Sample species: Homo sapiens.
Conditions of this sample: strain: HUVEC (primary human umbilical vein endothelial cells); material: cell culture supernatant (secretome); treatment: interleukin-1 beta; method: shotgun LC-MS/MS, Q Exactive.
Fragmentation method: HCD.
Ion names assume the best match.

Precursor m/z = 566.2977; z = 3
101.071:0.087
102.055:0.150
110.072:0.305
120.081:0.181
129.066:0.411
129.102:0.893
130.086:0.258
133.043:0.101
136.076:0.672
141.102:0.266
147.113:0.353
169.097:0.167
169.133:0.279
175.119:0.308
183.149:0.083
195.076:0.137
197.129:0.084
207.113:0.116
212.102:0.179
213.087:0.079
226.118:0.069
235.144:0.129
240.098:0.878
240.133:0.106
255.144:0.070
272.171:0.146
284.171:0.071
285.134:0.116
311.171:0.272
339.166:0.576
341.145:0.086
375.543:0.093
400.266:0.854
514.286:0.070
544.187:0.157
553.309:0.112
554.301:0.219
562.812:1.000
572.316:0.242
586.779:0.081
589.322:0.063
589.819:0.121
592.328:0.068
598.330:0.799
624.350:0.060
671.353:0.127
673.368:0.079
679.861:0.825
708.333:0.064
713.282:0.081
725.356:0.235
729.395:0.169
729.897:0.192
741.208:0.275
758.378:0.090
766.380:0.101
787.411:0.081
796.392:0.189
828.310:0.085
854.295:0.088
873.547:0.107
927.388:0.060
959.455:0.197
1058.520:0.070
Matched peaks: 101.071 (immonium Q), 136.076 (immonium Y), 141.102 (int AP-CO), 169.097 (int AP), 175.119 (y1), 212.102 (a2), 240.098 (b2), 255.144 (y2-NH3), 272.171 (y2), 311.171 (a3), 339.166 (b3), 400.266 (y3), 514.286 (y9²⁺), 553.309 (int PLRAD), 554.301 (y5-H2O), 562.812 (y10²⁺), 572.316 (y5), 589.322 (y11-H2O²⁺), 589.819 (y11-NH3²⁺), 598.330 (y11²⁺), 671.353 (y12-NH3²⁺), 679.861 (y12²⁺), 729.395 (y13²⁺), 729.897 (y13²⁺ M+1), 758.378 (y7), 766.380 (b7-NH3)
Leading candidate: [-17.0265]-QQVYAPLRADGDKPR, probability 0.99
Molecular formula: C74H117N23O23 | Error: +1.2 ppm | Matched intensity: 59% | Protein match: Tumor necrosis factor ligand superfamily member 15 (TNFSF15, O95150) | Protein positions: 82-96 | Species: Homo sapiens | Precursor neutral mass: 1695.871 Da | Order not shown by the fragments: Q1-Q2, L7-R8, A9-D10, G11-D12